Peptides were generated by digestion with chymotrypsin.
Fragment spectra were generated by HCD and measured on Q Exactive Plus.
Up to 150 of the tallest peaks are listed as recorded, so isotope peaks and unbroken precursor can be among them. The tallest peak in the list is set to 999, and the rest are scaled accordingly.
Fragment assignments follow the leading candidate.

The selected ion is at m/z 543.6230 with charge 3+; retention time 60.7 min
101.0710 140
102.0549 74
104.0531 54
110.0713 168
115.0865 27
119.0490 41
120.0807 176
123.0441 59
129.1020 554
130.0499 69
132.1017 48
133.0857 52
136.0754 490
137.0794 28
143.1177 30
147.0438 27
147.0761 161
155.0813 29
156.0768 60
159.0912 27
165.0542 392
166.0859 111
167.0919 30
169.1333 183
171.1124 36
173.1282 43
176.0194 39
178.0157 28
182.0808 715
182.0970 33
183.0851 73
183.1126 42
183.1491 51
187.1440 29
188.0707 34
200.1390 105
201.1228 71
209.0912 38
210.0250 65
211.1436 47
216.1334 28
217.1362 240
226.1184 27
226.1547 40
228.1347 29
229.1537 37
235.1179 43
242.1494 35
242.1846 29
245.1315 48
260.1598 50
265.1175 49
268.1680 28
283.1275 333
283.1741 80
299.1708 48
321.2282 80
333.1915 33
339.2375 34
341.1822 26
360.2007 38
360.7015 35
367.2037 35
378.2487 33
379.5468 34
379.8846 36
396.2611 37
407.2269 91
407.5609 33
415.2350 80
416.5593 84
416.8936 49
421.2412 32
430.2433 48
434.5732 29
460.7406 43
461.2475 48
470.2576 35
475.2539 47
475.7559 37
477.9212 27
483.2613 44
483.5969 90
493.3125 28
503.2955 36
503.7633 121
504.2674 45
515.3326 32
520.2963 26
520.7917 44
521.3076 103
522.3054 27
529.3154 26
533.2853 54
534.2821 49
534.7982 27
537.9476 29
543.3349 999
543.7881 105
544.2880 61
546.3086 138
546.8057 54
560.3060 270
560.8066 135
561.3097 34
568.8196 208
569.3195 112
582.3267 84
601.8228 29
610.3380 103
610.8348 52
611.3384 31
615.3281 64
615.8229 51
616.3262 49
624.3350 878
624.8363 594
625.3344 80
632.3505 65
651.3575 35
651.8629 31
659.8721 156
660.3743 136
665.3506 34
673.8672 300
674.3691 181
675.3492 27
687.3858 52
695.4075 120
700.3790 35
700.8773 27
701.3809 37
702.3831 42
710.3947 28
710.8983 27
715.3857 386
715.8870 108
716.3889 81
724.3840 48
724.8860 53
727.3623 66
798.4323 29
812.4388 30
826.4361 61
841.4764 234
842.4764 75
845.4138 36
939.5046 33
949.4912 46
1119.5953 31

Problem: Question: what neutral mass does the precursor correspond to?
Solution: Subtract 1.00728 from the m/z and multiply the result by 3: 1627.847 Da.

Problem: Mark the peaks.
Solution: y1+ at 182.0808; y2+ at 283.1275; b2+ at 209.0912; b5+ at 521.3076; b7+ at 715.3857; b8+ at 812.4388; b9+ at 949.4912; b9++ at 475.2539; b10++ at 503.7633; b11+ at 1119.5953; b11++ at 560.3060; b12++ at 624.3350; b13++ at 673.8672; b14++ at 724.3840; y2-H2O+ at 265.1175; b5-H2O+ at 503.2955; b12-H2O++ at 615.3281; b13-NH3++ at 665.3506; a5+ at 493.3125; precursor-NH3+++ at 537.9476; internal IG-CO at 143.1177; internal IG at 171.1124; internal VT-CO at 173.1282; internal VT-H2O at 183.1126; internal AK at 200.1390; internal VT at 201.1228; internal QV at 228.1347; internal HP at 235.1179; internal LQ at 242.1494; internal KI at 242.1846; internal GLQ at 299.1708; internal PHGLQ at 533.2853; internal PHGLQV at 632.3505; imm(Q) at 101.0710; imm(H) at 110.0713; imm(Y) at 136.0754; imm(Y) isotope at 137.0794; y1+ isotope at 183.0851; b9++ isotope at 475.7559; b10++ isotope at 504.2674; b11++ isotope at 560.8066; b11++ 2nd isotope at 561.3097; b12++ isotope at 624.8363; b12++ 2nd isotope at 625.3344; b13++ isotope at 674.3691; b7+ isotope at 716.3889; b14++ isotope at 724.8860

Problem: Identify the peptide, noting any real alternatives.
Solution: (pyro)-QPAKIGHPHGLQVTY - almost certain, 99%

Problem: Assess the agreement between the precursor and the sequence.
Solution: Since the calculated m/z is 543.6230, the error works out to +0.1 ppm.

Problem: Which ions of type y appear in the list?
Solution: y1 and y2.

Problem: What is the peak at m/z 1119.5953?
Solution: What appears at m/z 1119.5953 is b11+, namely the first 11 residues (QPAKIGHPHGL), charge 1+.